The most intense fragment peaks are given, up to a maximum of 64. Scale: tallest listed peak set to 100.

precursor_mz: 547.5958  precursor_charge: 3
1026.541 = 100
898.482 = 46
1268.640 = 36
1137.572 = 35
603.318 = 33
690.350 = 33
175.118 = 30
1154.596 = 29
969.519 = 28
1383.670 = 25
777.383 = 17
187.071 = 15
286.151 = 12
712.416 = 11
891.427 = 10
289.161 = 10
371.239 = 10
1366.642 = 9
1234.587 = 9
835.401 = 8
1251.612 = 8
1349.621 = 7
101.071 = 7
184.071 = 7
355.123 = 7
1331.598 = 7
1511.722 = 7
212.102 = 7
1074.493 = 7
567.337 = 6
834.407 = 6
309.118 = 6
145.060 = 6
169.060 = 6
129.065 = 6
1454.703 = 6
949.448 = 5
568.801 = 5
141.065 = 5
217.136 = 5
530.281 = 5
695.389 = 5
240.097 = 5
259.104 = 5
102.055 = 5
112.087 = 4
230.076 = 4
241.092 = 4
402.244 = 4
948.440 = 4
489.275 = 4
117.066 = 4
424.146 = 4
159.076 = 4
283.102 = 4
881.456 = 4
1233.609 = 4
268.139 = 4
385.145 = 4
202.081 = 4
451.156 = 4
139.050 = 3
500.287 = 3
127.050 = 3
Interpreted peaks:
101.071  Imm-Q
102.055  a(1)
112.087  Imm-R-NH3
129.065  int(GA)
159.076  a(2)
169.060  b(2)-H2O
175.118  y(1)
187.071  b(2)
202.081  int(DN-CO)
230.076  int(DN)
240.097  b(3)-H2O
355.123  b(4)-H2O
371.239  y(3)
567.337  y(5)-NH3
568.801  y(11)-H2O 2+
695.389  y(6)-NH3
712.416  y(6)
881.456  y(8)-NH3
898.482  y(8)
969.519  y(9)
1026.541  y(10)
1137.572  y(11)-NH3
1154.596  y(11)
1251.612  y(12)-NH3
1268.640  y(12)
1366.642  y(13)-NH3
1383.670  y(13)
1454.703  y(14)
1511.722  y(15)
Suggested sequence: EGADNQGAGEQGRPVR
Probability correct: 0.99
Close rivals: -
Modifications: none; Monoisotopic mass: 1639.7663 Da; Precursor error: -0.4 ppm; Bond coverage: 11 of 15; Precursor neutral mass: 1639.766 Da; Termini: one end was not made by the enzyme

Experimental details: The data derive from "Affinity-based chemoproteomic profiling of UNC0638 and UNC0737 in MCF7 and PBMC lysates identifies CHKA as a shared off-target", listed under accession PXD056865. This one is from Homo sapiens. Experimental condition: strain: peripheral blood mononuclear cells; material: whole cell lysate; extract: affinity pull-down on immobilised UNC0965 (biotinylated UNC0638). For digestion, trypsin was used. Instrument for these spectra: Q Exactive. Charge deconvolution was applied to those fragments whose charge was readable.